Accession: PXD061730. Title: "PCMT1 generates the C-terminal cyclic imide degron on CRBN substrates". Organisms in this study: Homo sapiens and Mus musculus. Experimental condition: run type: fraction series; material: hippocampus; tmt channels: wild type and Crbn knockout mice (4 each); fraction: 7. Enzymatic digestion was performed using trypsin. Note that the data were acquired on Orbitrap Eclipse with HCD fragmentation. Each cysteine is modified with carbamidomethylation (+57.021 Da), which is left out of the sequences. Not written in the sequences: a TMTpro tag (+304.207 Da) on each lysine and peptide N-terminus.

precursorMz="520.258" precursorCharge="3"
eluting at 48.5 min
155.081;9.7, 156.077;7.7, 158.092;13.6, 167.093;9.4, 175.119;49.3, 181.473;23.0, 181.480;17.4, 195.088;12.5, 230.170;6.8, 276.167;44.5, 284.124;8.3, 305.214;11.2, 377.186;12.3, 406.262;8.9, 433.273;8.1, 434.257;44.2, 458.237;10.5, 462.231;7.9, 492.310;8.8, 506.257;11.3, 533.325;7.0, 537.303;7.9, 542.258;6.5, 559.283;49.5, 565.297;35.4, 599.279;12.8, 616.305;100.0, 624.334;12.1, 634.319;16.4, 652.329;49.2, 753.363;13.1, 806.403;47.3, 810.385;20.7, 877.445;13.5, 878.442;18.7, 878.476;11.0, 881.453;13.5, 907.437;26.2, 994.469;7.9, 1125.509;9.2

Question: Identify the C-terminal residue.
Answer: Arginine (R).

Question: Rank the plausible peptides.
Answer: EMSPGHGPGETR
Confidence: 99%

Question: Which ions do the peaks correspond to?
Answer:
| m/z | ion |
|---|---|
| 155.081 | int(PG) |
| 158.092 | y1-17 |
| 167.093 | int(GH-28) |
| 175.119 | y1 |
| 195.088 | int(GH) |
| 276.167 | y2 |
| 284.124 | int(PGE) |
| 305.214 | intact tag |
| 377.186 | y7^2 |
| 406.262 | a1 |
| 434.257 | b1 |
| 462.231 | y4 |
| 537.303 | a2 |
| 542.258 | y5-17 |
| 559.283 | y5 |
| 565.297 | b2 |
| 599.279 | y6-17 |
| 616.305 | y6 |
| 624.334 | a3 |
| 634.319 | b3-18 |
| 652.329 | b3 |
| 753.363 | y7 |
| 806.403 | b5 |
| 810.385 | y8 |
| 907.437 | y9 |
| 994.469 | y10 |
| 1125.509 | y11 |

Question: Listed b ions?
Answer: b1, b2, b3 and b5.

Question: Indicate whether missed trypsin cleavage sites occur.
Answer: Zero missed sites.

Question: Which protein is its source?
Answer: Band 4.1-like protein 2 (Epb41l2, O70318, Mus musculus), residues 696 to 707.

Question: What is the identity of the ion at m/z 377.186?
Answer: That's y7^2 at m/z 377.186, in other words the last 7 residues (HGPGETR), charge 2+.